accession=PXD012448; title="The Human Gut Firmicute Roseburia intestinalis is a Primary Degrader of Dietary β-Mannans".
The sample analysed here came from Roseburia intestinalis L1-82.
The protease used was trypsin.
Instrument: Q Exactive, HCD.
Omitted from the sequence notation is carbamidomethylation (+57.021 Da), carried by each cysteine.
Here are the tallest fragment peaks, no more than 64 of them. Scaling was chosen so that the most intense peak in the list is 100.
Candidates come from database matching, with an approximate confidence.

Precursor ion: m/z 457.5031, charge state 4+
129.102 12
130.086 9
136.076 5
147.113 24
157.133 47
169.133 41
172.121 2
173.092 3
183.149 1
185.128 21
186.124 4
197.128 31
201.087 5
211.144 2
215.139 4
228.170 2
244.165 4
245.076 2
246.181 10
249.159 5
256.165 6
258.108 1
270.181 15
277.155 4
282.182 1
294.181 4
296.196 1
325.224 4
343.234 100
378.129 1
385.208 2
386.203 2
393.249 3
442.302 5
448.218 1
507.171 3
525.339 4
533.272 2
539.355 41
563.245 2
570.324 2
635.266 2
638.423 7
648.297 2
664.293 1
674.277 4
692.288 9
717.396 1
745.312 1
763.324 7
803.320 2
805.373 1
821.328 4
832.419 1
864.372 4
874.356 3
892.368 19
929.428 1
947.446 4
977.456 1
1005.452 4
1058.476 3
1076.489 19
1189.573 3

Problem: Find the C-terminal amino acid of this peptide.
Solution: Lysine (K).

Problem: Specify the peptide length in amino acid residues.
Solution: Peptide length = 17 residues.

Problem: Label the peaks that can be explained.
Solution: y1 = 147.11, y2 = 246.18, y3 = 343.23, y3^2 = 172.12, y4 = 442.30, y5 = 539.36, y5^2 = 270.18, y6 = 638.42, b2 = 185.13, b3 = 256.17, b4 = 385.21, b6 = 570.32, b7 = 717.40, b8 = 832.42, b9 = 947.45, b10 = 1076.49, b11 = 1189.57, y1-H2O = 129.10, y1-NH3 = 130.09, y3-H2O = 325.22, b6-NH3^2 = 277.16, b9-H2O = 929.43, b10-H2O = 1058.48, a2 = 157.13, a3 = 228.17, int. VP-CO = 169.13, int. AE-CO = 173.09, int. GK = 186.12, int. VP = 197.13, int. AE = 201.09, int. DE = 245.08, int. AEG = 258.11, int. PVP = 294.18, int. VPV = 296.20, int. FDD = 378.13, int. AEGK = 386.20, int. VPVP = 393.25, int. GKFD = 448.22, int. FDDE = 507.17

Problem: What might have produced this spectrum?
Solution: AIAEGKFDDEIVPVPVK (0.99)

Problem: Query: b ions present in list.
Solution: b2, b3, b4, b6, b7, b8, b9, b10 and b11.

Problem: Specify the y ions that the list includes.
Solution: y1, y2, y3, y4, y5 and y6.

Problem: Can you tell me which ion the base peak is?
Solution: The annotation at m/z 343.234 is y3, which stands for the last 3 residues (PVK), charge 1+.